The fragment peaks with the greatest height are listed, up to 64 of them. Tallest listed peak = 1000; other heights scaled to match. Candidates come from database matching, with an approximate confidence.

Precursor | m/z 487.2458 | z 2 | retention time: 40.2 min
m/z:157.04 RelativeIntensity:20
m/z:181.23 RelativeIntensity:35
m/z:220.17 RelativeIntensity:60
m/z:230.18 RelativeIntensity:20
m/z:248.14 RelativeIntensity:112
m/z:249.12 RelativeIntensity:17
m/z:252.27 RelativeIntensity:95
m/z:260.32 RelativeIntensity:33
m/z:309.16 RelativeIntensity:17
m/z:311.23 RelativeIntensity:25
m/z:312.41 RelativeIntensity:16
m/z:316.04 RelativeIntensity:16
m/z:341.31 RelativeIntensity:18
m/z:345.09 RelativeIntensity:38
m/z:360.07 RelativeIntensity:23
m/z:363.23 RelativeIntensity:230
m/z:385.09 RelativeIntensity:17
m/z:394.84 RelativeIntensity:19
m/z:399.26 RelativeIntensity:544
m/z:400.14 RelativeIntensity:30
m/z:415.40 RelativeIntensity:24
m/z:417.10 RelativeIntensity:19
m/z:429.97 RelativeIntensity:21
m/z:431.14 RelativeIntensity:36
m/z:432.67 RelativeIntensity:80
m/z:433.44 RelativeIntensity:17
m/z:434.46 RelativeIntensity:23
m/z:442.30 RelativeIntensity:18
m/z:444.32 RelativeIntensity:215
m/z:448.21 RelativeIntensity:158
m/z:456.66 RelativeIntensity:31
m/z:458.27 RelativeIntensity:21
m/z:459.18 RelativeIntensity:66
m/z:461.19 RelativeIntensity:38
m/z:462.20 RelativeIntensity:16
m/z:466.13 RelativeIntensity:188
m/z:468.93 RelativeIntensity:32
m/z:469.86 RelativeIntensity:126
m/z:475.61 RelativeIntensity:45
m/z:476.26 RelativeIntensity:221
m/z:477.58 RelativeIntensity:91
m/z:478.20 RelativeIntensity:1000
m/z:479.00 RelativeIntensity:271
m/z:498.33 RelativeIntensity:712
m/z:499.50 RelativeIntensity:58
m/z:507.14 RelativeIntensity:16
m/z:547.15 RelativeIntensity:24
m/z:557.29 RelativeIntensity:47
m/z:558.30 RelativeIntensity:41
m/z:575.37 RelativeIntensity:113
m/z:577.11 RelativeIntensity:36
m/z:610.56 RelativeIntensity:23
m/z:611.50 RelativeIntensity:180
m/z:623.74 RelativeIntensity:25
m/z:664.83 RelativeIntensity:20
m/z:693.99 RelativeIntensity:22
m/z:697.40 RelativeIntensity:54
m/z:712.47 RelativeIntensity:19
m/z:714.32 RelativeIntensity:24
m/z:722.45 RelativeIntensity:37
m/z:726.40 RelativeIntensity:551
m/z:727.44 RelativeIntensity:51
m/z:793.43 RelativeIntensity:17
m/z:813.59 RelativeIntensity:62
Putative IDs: {"C(+57.02)SDIVFAR(+6.02)": "very high, 99%"}
Formula: C35[13C]6H66N12O13S
Precursor mass error: -2.4 ppm
Explained intensity: 67%
Bonds covered: 7 of 7
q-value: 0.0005
From protein: Programmed cell death 6-interacting protein (Pdcd6ip, Q9WU78)
Location: 691-698
Order not shown by the fragments: none
Peak annotations: [(181.23, "y1"), (220.17, "a2"), (230.18, "b2-H2O"), (248.14, "b2"), (252.27, "y2"), (345.09, "b3-H2O"), (363.23, "b3"), (399.26, "y3"), (400.14, "y3 isotope"), (458.27, "b4-H2O"), (476.26, "b4"), (478.20, "precursor-H2O²⁺"), (498.33, "y4"), (499.50, "y4 isotope"), (557.29, "b5-H2O"), (575.37, "b5"), (611.50, "y5"), (722.45, "b6"), (726.40, "y6"), (727.44, "y6 isotope"), (793.43, "b7"), (813.59, "y7")]

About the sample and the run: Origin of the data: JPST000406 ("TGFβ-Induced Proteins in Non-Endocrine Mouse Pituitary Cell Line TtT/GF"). The sample under study is from Mus musculus. Conditions of this sample: strain: TtT/GF; material: cultured cells; silac mix: vehicle (light) and TGFβ (heavy); fraction: fraction 7. The protease used was trypsin. Data acquired on LTQ Orbitrap. Fragment masses are of low resolution, good to about 0.5 m/z.